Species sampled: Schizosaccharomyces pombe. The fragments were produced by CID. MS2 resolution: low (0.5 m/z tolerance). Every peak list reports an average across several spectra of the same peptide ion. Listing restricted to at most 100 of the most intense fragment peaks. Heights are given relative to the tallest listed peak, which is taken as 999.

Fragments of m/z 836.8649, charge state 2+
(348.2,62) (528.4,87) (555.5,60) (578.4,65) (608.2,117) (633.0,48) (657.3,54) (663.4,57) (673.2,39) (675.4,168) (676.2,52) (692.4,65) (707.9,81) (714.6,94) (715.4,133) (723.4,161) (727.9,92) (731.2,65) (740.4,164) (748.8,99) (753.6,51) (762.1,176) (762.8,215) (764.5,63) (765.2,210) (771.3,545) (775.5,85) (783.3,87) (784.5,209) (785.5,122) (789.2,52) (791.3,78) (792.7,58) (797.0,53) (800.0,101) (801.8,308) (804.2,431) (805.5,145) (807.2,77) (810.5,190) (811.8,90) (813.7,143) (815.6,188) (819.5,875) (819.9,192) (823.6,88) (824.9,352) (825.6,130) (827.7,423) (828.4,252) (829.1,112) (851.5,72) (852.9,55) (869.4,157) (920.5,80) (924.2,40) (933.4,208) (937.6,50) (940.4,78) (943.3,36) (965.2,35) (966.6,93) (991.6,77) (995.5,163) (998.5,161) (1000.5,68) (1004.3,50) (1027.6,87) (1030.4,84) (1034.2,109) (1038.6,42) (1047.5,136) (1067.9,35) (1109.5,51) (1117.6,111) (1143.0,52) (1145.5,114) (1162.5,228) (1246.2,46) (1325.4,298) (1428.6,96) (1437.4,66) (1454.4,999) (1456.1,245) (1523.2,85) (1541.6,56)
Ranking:
1. LLGDEFEENDYESL | 99%
Modifications: none
Elemental formula: C73H105N15O30
Monoisotopic mass: 1671.7152 Da
Bond coverage: 8 of 13
Order not fixed by the main ion series: L1-E5, S13-L14
Interpreted peaks:
1454.4 b_12
804.2 b_7
827.7 parent-18^2
1325.4 b_11
1162.5 b_10
933.4 b_8
675.4 b_6
740.4 y_6
998.5 y_8
869.4 y_7
1047.5 b_9
608.2 y_5-18
1145.5 y_9
1428.6 y_12-18
528.4 b_5
1030.4 b_9-17
851.5 y_7-18
348.2 y_3
657.3 b_6-18